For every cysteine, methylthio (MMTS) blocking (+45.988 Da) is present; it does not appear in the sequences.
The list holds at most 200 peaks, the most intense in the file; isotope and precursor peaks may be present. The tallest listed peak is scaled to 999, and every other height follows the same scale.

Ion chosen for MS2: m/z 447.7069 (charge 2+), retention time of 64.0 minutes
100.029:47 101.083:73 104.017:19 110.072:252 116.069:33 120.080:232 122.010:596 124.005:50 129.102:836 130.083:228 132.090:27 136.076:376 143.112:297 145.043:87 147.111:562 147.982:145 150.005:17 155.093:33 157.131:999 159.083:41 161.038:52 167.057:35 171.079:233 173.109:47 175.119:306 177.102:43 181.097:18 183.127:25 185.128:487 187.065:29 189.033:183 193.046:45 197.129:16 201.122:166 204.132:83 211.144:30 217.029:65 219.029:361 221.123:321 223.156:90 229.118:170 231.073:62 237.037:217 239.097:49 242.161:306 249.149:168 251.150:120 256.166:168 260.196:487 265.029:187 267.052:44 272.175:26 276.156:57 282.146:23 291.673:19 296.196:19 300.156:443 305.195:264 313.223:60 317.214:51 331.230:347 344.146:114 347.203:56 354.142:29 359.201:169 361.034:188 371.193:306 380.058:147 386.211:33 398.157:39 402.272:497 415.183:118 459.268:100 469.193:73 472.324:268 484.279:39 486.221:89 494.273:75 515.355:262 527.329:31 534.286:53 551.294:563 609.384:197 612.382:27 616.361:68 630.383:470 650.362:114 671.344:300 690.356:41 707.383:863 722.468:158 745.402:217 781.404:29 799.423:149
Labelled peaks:
  147.111 y1
  260.196 y2
  331.230 y3
  402.272 y4
  515.355 y5
  630.383 y6
  745.402 y7
  265.029 b2
  380.058 b3
  129.102 y1-H2O
  313.223 y3-H2O
  612.382 y6-H2O
  122.010 a1
  237.037 a2
  256.166 internal LAA
  300.156 internal DLA
  344.146 internal DDL
  371.193 internal DLAA
  415.183 internal DDLA
Interpretation: CDDLAALK
Certainty: 0.99
Formula: C36H63N9O13S2 | Calculated monoisotopic mass: 893.3987 Da | Intensity explained: 36% | Backbone bonds with an ion: 7 of 7 | Source protein: Integrin beta-1 (ITGB1, P07228) | Residues: 68-75 | Precursor neutral mass: 893.399 Da | Stretches of unproven order: none
Looks chimeric with: ALGVGFATR, 2+, precursor 446.26. Ions: y1 175.119, b2 185.128, y3 347.203, y4 494.273, y5 551.294, y6 650.362, y7 707.383

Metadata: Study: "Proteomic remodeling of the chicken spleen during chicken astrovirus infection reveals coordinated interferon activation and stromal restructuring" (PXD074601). Taxon: Gallus gallus. Sample conditions: strain: specific-pathogen-free White Leghorn; material: spleen; time: 4 days post-infection. Digestion: trypsin. Acquired on Q Exactive.